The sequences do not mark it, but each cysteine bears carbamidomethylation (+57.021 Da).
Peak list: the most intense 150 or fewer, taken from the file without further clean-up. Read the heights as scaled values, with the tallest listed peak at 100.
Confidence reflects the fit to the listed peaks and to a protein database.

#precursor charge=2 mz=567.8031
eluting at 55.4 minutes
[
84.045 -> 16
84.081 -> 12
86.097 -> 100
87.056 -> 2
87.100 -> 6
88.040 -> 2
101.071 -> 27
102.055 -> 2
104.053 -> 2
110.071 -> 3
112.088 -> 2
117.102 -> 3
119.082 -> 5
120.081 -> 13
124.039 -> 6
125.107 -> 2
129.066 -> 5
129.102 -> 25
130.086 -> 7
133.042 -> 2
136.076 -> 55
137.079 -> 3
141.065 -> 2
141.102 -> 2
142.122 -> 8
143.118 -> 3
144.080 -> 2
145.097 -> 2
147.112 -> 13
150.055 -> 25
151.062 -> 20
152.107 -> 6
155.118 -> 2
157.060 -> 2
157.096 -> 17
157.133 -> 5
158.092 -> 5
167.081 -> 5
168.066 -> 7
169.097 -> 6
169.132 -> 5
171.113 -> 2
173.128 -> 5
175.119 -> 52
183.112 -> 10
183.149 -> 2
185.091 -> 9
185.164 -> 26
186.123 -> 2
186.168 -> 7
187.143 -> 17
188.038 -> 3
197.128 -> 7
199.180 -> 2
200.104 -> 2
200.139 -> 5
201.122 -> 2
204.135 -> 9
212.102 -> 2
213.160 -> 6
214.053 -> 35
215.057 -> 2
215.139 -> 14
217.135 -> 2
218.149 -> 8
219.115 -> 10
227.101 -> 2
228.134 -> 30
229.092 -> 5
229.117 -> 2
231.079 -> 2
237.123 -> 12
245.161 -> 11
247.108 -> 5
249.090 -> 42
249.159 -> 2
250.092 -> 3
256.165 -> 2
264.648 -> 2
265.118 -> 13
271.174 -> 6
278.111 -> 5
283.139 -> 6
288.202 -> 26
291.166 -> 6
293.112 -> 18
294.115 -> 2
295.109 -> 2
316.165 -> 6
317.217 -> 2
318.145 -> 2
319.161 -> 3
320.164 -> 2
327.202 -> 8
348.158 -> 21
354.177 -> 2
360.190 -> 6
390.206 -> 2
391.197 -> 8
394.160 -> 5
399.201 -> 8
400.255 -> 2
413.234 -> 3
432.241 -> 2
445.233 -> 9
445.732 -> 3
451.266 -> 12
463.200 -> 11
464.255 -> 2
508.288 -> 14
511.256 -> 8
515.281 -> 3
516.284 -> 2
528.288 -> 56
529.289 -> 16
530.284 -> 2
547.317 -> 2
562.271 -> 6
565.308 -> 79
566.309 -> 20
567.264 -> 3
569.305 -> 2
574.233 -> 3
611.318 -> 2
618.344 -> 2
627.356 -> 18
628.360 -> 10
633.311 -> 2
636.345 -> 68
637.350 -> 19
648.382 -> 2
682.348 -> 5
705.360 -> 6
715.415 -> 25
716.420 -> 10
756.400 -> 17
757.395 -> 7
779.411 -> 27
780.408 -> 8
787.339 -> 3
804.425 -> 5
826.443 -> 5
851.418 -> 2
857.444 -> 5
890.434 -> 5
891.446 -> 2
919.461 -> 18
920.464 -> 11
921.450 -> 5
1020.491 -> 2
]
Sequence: AGVQPAFM(ox)VAK
Assignment confidence: highly likely, 90%
Other possibilities: none
Elemental formula: C51H83N13O14S
Calculated mass: 1133.5903 Da
Explained intensity: 17%
Neutral mass: 1133.592 Da
Annotated peaks:
| m/z | ion |
|---|---|
| 147.112 | y1 |
| 218.149 | y2 |
| 317.217 | y3 |
| 464.255 | y4 |
| 611.318 | y5 |
| 779.411 | y7 |
| 390.206 | y7++ |
| 129.066 | b2 |
| 228.134 | b3 |
| 129.102 | y1-H2O |
| 130.086 | y1-NH3 |
| 201.122 | y2-NH3 |
| 400.255 | y4-CH4SO |
| 547.317 | y5-CH4SO |
| 715.415 | y7-CH4SO |
| 890.434 | y8-NH3 |
| 101.071 | a2 |
| 200.139 | a3 |
| 84.045 | imm. Q-NH3 |
| 84.081 | imm. K-NH3 |
| 104.053 | imm. M |
| 120.081 | imm. F |
| 716.420 | y7-CH4SO isotope |
| 780.408 | y7 isotope |
| 891.446 | y8-NH3 isotope |

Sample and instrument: Recorded for this sample: organism: human gut metagenome; material: feces. Proteins were subjected to digestion with trypsin. Instrument: Q Exactive HF.